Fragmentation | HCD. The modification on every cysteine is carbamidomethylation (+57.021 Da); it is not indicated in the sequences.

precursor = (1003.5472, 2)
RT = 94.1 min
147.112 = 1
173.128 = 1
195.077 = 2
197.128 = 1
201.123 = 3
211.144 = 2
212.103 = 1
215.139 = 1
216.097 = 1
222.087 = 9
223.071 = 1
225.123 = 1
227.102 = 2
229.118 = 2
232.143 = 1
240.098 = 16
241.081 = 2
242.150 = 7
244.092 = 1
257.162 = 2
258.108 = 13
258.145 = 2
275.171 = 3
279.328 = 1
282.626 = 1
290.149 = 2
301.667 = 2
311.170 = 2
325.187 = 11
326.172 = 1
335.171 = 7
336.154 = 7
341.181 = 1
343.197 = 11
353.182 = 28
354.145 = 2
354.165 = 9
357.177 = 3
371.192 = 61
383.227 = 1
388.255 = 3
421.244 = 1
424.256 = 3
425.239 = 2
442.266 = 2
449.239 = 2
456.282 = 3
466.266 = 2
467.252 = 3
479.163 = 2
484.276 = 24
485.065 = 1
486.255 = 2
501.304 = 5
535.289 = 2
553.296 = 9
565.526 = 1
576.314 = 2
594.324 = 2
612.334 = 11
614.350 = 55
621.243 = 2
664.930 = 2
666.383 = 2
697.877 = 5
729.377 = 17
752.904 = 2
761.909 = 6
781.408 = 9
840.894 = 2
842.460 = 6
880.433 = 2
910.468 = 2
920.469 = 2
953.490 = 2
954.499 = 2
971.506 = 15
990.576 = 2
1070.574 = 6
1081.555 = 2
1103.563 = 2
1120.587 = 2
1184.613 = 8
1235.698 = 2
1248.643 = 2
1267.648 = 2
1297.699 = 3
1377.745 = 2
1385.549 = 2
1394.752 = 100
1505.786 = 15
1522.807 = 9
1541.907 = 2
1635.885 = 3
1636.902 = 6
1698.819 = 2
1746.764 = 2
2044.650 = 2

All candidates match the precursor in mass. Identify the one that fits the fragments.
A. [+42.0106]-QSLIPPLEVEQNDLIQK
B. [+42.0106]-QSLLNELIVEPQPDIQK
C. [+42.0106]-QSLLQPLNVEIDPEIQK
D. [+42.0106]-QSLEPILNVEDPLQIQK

Candidate C. A count of matched b and y ions gives 9 for A, 10 for B, 20 for C and 7 for D.

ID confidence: 0.99
What each peak is: 147.112: y1, 173.128: int(SL-28), 201.123: int(SL), 211.144: int(PL), 227.102: int(PE), 229.118: int(VE), 240.098: b2-18, 241.081: b2-17, 242.150: int(LQ), 257.162: y2-18, 258.108: b2, 258.145: y2-17, 275.171: y2, 325.187: int(PLN), 326.172: int(IDP), 343.197: a3, 353.182: b3-18, 354.165: b3-17, 371.192: b3, 388.255: y3, 424.256: int(PLNV), 442.266: int(SLLQ), 456.282: a4, 466.266: b4-18, 467.252: b4-17, 484.276: b4, 486.255: y8^2, 553.296: int(PLNVE), 594.324: b5-18, 612.334: b5, 614.350: y5, 666.383: int(PLNVEI), 697.877: y12^2, 729.377: y6, 752.904: y13-18^2, 761.909: y13^2, 842.460: y7, 953.490: y8-18, 954.499: y8-18 isotope, 971.506: y8, 1070.574: y9, 1184.613: y10, 1297.699: y11, 1394.752: y12, 1505.786: y13-17, 1522.807: y13, 1635.885: y14